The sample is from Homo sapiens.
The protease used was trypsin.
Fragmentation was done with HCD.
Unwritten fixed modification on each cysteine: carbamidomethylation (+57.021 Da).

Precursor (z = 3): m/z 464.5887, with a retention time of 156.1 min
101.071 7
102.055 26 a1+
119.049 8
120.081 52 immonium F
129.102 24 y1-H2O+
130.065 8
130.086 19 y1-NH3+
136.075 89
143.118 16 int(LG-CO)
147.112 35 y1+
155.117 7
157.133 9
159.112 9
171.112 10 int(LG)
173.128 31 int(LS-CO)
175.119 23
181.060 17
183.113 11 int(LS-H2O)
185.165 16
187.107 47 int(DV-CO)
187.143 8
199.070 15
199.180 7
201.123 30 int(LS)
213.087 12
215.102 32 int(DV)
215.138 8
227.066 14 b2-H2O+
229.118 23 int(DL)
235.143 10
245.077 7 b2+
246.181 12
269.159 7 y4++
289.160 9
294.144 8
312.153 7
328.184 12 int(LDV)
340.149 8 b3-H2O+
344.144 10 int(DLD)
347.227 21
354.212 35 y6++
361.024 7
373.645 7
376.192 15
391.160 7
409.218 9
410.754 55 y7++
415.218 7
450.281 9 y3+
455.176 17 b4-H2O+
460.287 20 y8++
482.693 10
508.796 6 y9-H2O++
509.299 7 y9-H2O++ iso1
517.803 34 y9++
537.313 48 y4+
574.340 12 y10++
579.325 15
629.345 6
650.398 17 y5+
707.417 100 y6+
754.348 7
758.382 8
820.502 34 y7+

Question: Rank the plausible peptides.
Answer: EDLDVLGLSFRK
Estimated confidence: very strong

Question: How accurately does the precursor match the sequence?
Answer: The theoretical m/z is 464.5892, which gives an error of -1.0 ppm.

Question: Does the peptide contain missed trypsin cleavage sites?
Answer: The number of missed sites is 1: after R11.

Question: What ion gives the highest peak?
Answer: At m/z 707.417: y6+, corresponding to the last 6 residues (GLSFRK), charge 1+.